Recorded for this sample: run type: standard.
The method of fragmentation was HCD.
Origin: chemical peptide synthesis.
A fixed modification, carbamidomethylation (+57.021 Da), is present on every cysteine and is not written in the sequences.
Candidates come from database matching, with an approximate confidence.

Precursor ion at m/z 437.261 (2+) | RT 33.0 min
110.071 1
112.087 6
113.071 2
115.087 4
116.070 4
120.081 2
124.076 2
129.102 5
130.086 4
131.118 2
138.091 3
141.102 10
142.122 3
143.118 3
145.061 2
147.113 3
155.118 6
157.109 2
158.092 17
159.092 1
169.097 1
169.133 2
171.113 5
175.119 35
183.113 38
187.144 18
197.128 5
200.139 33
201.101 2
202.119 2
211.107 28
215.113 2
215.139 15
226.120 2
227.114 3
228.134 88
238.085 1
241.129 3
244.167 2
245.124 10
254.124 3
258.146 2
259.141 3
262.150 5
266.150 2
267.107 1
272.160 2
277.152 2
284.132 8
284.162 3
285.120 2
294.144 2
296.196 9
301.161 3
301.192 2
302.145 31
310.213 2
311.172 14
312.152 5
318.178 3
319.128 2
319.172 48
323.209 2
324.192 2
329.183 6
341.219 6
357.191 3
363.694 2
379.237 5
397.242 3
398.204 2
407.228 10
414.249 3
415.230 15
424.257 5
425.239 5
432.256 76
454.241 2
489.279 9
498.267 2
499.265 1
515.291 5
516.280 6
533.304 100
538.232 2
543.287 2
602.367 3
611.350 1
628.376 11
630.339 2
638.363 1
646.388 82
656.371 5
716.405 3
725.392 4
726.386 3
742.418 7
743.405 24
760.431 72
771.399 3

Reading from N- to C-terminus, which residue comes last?
That is arginine (R).

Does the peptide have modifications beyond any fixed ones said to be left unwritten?
Nope.

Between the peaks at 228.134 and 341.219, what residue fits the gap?
The observed gap, 113.085, agrees with the residue mass of leucine or isoleucine (L/I), 113.084.

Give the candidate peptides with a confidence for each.
#1 INLTIGSR, probability 99%

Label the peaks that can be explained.
175.119: y1; 262.150: y2; 319.172: y3; 432.256: y4; 533.304: y5; 646.388: y6; 760.431: y7; 228.134: b2; 341.219: b3; 157.109: y1-H2O; 158.092: y1-NH3; 245.124: y2-NH3; 301.161: y3-H2O; 302.145: y3-NH3; 414.249: y4-H2O; 415.230: y4-NH3; 515.291: y5-H2O; 516.280: y5-NH3; 628.376: y6-H2O; 742.418: y7-H2O; 743.405: y7-NH3; 211.107: b2-NH3; 323.209: b3-H2O; 324.192: b3-NH3; 424.257: b4-H2O; 425.239: b4-NH3; 200.139: a2; 143.118: int(IG-CO); 145.061: int(GS); 171.113: int(IG); 187.144: int(LT-CO); 197.128: int(LT-H2O); 215.139: int(LT); 258.146: int(IGS); 272.160: int(TIG); 311.172: int(NLT-H2O); 329.183: int(NLT); 112.087: imm R-NH3

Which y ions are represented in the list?
y1, y2, y3, y4, y5, y6 and y7.

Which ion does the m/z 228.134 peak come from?
Identity of m/z 228.134: b2 - the first 2 residues (IN), charge 1+.

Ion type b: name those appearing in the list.
b2 and b3.

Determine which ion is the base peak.
m/z 533.304 corresponds to y5, i.e. the last 5 residues (TIGSR), charge 1+.